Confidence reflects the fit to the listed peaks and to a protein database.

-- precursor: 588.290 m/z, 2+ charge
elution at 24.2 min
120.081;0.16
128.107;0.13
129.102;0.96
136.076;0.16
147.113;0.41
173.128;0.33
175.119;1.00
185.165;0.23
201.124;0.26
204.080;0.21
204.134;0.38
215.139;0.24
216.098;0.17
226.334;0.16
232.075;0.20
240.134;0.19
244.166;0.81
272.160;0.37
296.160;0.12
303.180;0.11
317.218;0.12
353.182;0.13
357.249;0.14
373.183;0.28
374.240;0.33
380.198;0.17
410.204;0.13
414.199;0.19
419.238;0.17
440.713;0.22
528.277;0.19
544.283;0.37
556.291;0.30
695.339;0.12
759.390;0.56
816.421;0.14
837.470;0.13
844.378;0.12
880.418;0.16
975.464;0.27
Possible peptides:
#1 (pyro)-QALGGATKDM(ox)GK [99%]
Bonds covered: 6 of 11 | Observed mass: 1174.565 Da | Order taken from the database: Q1-L3, T7-M10
Peaks accounted for: 147.113 -> y1 +K, 204.134 -> y2 +G, 695.339 -> y6, 880.418 -> y9 +GGA, 440.713 -> y9++, 296.160 -> b3 +(pyro)-QAL, 353.182 -> b4 +G, 410.204 -> b5 +G, 129.102 -> y1-H2O, 816.421 -> y9-CH4SO, 556.291 -> prec-CH4SO++

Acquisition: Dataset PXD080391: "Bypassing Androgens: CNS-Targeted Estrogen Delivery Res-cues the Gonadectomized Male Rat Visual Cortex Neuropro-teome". This one is from Rattus norvegicus. Experimental condition: strain: Brown Norway; material: visual cortex; treatment: orchiectomy. Proteins were subjected to digestion with trypsin. The data come from Orbitrap Exploris 480.